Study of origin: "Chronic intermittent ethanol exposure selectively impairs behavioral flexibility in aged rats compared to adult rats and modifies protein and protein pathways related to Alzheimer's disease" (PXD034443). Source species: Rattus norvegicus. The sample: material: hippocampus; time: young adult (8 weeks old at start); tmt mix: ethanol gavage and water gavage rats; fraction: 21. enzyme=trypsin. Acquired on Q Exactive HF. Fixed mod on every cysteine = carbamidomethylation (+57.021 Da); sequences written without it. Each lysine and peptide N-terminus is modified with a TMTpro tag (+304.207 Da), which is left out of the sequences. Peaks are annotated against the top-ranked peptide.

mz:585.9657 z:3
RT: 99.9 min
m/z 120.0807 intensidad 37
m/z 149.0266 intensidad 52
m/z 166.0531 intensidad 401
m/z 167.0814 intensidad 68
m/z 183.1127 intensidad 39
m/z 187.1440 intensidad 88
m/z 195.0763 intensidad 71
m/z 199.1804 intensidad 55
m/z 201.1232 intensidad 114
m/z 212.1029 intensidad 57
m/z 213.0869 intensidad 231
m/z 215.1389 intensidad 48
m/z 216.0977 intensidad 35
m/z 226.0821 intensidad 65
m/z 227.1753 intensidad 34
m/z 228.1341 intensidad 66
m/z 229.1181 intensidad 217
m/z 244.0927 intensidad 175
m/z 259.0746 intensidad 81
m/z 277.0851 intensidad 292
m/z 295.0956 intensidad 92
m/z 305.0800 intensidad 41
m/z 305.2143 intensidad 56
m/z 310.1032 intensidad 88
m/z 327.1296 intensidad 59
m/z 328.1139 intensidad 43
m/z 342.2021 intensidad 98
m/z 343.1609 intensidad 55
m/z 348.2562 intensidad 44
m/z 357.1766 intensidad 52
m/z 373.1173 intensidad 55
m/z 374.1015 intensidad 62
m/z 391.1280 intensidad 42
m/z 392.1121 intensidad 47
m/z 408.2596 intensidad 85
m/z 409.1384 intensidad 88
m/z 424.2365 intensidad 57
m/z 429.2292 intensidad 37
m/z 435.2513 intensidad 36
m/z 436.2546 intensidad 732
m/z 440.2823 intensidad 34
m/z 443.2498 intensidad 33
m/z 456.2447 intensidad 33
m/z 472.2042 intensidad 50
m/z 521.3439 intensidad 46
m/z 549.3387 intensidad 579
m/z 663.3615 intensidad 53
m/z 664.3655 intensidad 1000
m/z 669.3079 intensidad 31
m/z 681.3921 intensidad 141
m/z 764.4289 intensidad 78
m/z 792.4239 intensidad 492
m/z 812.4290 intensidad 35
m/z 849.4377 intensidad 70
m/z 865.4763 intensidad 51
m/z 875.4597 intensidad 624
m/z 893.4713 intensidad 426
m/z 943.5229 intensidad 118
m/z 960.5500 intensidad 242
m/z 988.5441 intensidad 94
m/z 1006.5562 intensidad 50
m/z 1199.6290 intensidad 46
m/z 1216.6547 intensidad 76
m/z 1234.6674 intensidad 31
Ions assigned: 166.0531 = y1 +M[Oxidation], 295.0956 = y2 +E, 409.1384 = y3 +N, 436.2546 = b1 +M, 549.3387 = b2 +L, 664.3655 = b3 +D, 792.4239 = b4 +Q, 893.4713 = b5 +T, 1006.5562 = b6 +L, 1234.6674 = b8 +LD, 277.0851 = y2-H2O, 391.1280 = y3-H2O, 392.1121 = y3-NH3, 875.4597 = b5-H2O, 988.5441 = b6-H2O, 1216.6547 = b8-H2O, 408.2596 = a1, 521.3439 = a2, 764.4289 = a4, 865.4763 = a5, 187.1440 = int. TL-CO, 199.1804 = int. LL-CO, 201.1232 = int. LD-CO, 215.1389 = int. TL, 216.0977 = int. DQ-CO, 227.1753 = int. LL, 228.1341 = int. LN, 229.1181 = int. LD, 244.0927 = int. DQ, 342.2021 = int. LLD, 343.1609 = int. DLN, 357.1766 = int. LDQ, 443.2498 = int. TLLD, 456.2447 = int. LDLN, 472.2042 = int. DLNE, 305.2143 = tag ion
Suggested sequence: MLDQTLLDLNEM[Oxidation]
Certainty: confident
PTMs: oxidation on M12 | Monoisotopic mass: 1754.8755 Da | Error: -0.1 ppm | Share of listed intensity explained: 77% | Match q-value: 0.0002 | Organism: Rattus norvegicus | Precursor neutral mass: 1754.875 Da